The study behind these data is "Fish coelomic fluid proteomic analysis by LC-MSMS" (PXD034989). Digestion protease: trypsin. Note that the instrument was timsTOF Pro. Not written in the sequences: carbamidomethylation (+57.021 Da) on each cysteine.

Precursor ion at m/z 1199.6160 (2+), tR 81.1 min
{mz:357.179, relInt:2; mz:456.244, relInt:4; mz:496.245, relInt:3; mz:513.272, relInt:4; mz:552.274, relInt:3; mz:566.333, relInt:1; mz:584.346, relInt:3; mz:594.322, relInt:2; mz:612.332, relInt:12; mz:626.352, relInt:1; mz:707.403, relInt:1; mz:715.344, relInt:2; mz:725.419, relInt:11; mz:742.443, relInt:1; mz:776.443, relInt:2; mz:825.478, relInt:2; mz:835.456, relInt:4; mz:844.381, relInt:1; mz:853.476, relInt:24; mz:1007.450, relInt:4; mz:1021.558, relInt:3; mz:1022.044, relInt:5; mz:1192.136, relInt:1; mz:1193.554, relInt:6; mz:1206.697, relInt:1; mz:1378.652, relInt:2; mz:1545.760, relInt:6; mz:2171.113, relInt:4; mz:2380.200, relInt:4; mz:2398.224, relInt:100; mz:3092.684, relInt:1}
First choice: VQEVGVLQPAAISVYEYYNQK
Probability: 99%
Alternative assignments: n/a
Modified residues: none
Elemental formula: C110H168N26O34
Theoretical neutral mass: 2397.2216 Da
Mass error: -1.7 ppm
Explained intensity: 89%
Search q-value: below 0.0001
Neutral mass: 2397.217 Da
Order not shown by the fragments: V1-Q2, P9-A10, A11-I12, S13-V14, Y18-K21
Ions assigned: [(357.179, "b3"), (456.244, "b4"), (496.245, "b5-NH3"), (513.272, "b5"), (552.274, "y4"), (594.322, "b6-H2O"), (612.332, "b6"), (707.403, "b7-H2O"), (715.344, "y5"), (725.419, "b7"), (825.478, "a8"), (835.456, "b8-H2O"), (844.381, "y6"), (853.476, "b8"), (1007.450, "y7"), (1021.558, "b10"), (1193.554, "y9"), (1545.760, "y13"), (2171.113, "y19"), (2398.224, "parent")]